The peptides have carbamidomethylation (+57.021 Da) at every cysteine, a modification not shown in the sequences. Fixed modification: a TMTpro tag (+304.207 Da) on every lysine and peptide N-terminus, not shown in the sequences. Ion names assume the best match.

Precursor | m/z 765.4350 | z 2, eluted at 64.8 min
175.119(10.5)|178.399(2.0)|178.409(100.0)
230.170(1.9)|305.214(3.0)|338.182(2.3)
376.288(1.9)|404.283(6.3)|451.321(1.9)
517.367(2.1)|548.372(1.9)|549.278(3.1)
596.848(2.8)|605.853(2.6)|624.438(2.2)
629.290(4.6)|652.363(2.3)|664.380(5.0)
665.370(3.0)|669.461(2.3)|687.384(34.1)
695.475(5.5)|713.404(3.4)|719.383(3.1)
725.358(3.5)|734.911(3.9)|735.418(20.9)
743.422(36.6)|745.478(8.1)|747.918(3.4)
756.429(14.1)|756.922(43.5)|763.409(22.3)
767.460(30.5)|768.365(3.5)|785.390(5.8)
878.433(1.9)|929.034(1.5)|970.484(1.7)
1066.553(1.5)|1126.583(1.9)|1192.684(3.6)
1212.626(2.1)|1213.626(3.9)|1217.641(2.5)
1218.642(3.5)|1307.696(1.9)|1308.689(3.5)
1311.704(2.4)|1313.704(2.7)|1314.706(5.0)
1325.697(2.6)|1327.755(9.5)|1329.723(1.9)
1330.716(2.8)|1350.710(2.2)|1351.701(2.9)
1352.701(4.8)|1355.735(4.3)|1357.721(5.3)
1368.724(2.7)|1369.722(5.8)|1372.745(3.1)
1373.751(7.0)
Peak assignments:
175.119 → y1
305.214 → whole tag
338.182 → y2
376.288 → a1
404.283 → b1
517.367 → b2
549.278 → y4
756.429 → parent-H2O++
756.922 → parent-NH3++
763.409 → y6
767.460 → b4
1126.583 → y9
1192.684 → b8
Peptide: VILDLTPNYR plus a sodium ion in place of a proton (+21.982 Da), site not determined (confidence 90%)
From protein: Amino acid transporter heavy chain SLC3A2 (SLC3A2, P08195); Residues: 304-313

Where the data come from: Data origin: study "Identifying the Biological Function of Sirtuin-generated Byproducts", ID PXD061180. The material is from Homo sapiens. Experimental condition: strain: HCT116; material: cell lysate; extract: soluble fraction after 48-58 °C heat gradient; multiplexed treatments: water control, O-acetyl-ADP-ribose, ADP-ribose, nicotinamide, NAD, AMP (1 mM each). Protein cleavage by trypsin. Run on Orbitrap Fusion Lumos, fragmented with HCD.